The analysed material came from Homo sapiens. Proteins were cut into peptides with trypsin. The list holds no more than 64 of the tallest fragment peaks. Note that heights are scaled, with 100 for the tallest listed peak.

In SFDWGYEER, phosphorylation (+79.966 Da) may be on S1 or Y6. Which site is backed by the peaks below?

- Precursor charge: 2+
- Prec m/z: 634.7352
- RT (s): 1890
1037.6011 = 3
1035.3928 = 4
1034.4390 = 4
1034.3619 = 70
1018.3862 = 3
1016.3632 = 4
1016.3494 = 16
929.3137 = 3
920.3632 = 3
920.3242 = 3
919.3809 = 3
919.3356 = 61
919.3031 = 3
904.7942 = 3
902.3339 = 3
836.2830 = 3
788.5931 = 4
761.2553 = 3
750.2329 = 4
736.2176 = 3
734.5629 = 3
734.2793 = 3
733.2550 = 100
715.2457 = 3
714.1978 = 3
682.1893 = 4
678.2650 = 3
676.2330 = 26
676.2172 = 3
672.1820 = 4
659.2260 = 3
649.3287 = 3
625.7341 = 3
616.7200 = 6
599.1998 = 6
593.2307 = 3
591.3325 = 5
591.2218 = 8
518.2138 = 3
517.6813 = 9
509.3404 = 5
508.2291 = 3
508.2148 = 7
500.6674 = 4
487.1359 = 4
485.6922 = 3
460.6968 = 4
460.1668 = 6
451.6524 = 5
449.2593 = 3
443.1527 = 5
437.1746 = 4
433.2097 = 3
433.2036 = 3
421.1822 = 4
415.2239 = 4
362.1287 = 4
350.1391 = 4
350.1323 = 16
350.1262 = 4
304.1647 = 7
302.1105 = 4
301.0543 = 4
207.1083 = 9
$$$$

Y6 bears the modification, and the peptide is SFDWGY[Phospho]EER. The ion evidence from y5 at 733.2550, y6 at 919.3356 and y7 at 1034.3619 matches a modified Y6 and not a modification on S1.

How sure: secure
Peaks accounted for:
- 302.1105: int. DW
- 304.1647: y2
- 350.1323: b3
- 433.2036: y3
- 451.6524: y6-NH3++
- 460.1668: y6++
- 487.1359: int. WGY[Phospho]
- 517.6813: y7++
- 591.2218: y8++
- 593.2307: b5
- 625.7341: p-H2O++
- 676.2330: y4
- 715.2457: y5-H2O
- 733.2550: y5
- 919.3356: y6
- 1016.3494: y7-H2O
- 1034.3619: y7